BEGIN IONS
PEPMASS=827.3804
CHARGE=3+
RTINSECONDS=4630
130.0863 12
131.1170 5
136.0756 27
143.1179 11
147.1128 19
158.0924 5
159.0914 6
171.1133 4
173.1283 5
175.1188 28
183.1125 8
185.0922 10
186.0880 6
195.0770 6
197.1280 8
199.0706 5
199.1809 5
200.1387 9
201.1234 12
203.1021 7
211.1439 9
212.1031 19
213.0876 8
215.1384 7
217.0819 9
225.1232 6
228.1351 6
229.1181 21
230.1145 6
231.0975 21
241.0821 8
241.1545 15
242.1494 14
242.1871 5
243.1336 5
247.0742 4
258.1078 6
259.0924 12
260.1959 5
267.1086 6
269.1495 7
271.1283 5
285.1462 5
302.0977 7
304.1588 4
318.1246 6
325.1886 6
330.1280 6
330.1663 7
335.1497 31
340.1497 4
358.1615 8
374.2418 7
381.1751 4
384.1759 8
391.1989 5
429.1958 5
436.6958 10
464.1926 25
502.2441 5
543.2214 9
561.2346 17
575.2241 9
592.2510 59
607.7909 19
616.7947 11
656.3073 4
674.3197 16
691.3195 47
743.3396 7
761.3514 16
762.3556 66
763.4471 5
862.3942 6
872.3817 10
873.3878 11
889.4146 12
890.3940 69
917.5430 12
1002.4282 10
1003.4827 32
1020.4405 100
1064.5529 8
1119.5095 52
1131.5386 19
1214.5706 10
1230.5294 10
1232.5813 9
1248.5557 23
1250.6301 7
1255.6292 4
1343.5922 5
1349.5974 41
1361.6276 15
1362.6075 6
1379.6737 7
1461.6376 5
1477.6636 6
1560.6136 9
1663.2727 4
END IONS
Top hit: KMDADLSQ(+0.98)LQTEVEEAVQEC(+57.02)R
Posterior probability: 99%
Mods: deamidation on Q8 and carbamidomethylation on C20; Chemical formula: C100H166N28O41S2; Mass error: -0.5 ppm; Matched intensity: 78%
Peak identities: {"internal AV-CO": 143.1179, "y1-NH3": 158.0924, "internal AV": 171.1133, "internal LS-CO": 173.1283, "y1": 175.1188, "internal LS-H2O": 183.1125, "internal SQ(+0.98)-H2O": 199.0706, "internal VQ-CO": 200.1387, "internal LS": 201.1234, "internal TE-CO": 203.1021, "internal QT-H2O": 212.1031, "internal TE-H2O": 213.0876, "internal Q(+0.98)L-CO": 215.1384, "internal SQ(+0.98)": 217.0819, "internal VQ": 228.1351, "internal DL": 229.1181, "internal QT": 230.1145, "internal TE": 231.0975, "internal EE-H2O": 241.0821, "internal LQ": 242.1494, "internal Q(+0.98)L": 243.1336, "internal MD": 247.0742, "internal QE": 258.1078, "internal EE": 259.0924, "internal DAD": 302.0977, "y2-NH3": 318.1246, "internal EEA": 330.1280, "internal LSQ(+0.98)": 330.1663, "y2": 335.1497, "internal EVE-H2O": 340.1497, "internal EVE": 358.1615, "b7 2+": 381.1751, "internal VEEA": 429.1958, "b8-H2O 2+": 436.6958, "y3": 464.1926, "b9 2+": 502.2441, "b5-H2O": 543.2214, "b5": 561.2346, "y4-NH3": 575.2241, "y4": 592.2510, "b11-H2O 2+": 607.7909, "b11 2+": 616.7947, "b6-H2O": 656.3073, "b6": 674.3197, "y5": 691.3195, "b7-H2O": 743.3396, "b7": 761.3514, "y6": 762.3556, "a8": 862.3942, "b8-H2O": 872.3817, "y7-H2O": 873.3878, "b8": 890.3940, "y8-H2O": 1002.4282, "b9": 1003.4827, "y8": 1020.4405, "y9": 1119.5095, "b10": 1131.5386, "b11-H2O": 1214.5706, "b11": 1232.5813, "y10": 1248.5557, "y11": 1349.5974, "b12": 1361.6276, "y12": 1477.6636}

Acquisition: The sample was taken from Homo sapiens. Enzymatic digestion was performed using trypsin. MS2 fragmentation method: HCD.